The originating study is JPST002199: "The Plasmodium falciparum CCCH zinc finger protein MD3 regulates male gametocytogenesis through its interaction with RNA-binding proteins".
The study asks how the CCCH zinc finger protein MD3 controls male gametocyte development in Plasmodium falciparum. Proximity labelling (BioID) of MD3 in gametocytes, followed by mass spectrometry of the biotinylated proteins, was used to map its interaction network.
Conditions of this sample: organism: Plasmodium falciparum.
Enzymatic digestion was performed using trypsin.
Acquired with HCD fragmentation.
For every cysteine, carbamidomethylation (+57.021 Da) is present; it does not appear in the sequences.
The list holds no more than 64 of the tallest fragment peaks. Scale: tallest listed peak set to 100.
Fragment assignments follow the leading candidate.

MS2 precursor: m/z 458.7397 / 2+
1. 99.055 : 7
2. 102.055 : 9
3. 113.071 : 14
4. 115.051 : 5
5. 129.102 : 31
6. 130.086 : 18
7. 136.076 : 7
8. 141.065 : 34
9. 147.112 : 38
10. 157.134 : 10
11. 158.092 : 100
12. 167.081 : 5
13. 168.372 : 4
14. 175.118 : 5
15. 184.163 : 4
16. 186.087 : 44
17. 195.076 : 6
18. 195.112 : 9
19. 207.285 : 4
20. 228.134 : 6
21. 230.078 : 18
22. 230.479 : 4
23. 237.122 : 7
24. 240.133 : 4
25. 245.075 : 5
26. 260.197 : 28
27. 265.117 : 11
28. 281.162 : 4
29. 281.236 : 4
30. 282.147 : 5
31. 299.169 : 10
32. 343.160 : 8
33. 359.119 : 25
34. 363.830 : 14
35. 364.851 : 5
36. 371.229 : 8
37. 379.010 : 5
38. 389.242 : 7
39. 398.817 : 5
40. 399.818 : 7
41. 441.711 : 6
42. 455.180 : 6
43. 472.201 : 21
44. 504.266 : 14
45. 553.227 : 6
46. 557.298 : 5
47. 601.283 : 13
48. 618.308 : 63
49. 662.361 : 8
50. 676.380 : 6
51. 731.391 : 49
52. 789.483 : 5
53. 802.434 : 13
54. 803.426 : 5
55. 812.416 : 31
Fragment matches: y1 147.112 | y2 260.197 | y3 389.242 | y4 504.266 | y5 618.308 | y6 731.391 | y7 802.434 | b2 186.087 | b3 299.169 | y1-H2O 129.102 | y1-NH3 130.086 | y3-H2O 371.229 | y5-NH3 601.283 | b3-H2O 281.162 | b3-NH3 282.147 | a2 158.092 | LN internal 228.134 | ND internal 230.078 | DE internal 245.075 | LND internal 343.160 | NDE internal 359.119 | LNDE internal 472.201 | E immonium 102.055
Best candidate: NALNDEIK (confident)
Modified residues: none; Cleavages seen: 7 of 7; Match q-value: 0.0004